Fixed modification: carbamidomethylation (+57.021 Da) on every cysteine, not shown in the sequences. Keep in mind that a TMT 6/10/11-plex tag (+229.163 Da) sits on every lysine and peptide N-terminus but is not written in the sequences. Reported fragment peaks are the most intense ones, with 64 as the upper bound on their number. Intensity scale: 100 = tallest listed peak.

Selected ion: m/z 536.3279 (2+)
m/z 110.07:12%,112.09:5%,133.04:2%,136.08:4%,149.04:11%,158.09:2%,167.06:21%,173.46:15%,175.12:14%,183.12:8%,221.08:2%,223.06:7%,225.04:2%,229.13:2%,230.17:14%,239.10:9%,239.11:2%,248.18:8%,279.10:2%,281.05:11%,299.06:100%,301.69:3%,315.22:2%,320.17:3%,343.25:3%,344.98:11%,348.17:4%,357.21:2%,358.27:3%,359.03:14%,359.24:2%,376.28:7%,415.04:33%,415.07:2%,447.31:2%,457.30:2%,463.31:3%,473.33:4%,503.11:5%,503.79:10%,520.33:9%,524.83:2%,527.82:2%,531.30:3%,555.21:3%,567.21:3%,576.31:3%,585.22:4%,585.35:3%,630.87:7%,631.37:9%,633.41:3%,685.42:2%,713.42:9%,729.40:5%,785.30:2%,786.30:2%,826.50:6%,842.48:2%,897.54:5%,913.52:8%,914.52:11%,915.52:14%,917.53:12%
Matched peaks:
112.09 imm R-17
158.09 y1-17
175.12 y1
229.13 y2-17
230.17 tag ion
343.25 b1
359.24 y3
457.30 b2
527.82 prec-17^2
585.35 b3
685.42 a4
713.42 b4
729.40 y6
826.50 b5
897.54 b6
Proposed peptide: LNQQLAR (prob. 90%)
PTMs: only the fixed ones
Theoretical neutral mass: 1070.6399 Da
Bond coverage: 6 of 6
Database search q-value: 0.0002
Source protein: Trichoplein keratin filament-binding protein (TCHP, Q9BT92)
Position in protein: 16-22
Neutral mass: 1070.641 Da
Residues whose order the peaks leave open: none

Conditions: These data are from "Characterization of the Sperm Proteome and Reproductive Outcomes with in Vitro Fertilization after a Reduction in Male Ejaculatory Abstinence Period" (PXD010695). The sample comes from Homo sapiens. Proteins were subjected to digestion with trypsin. The measurements used Orbitrap Fusion as the mass spectrometer and HCD for fragmentation.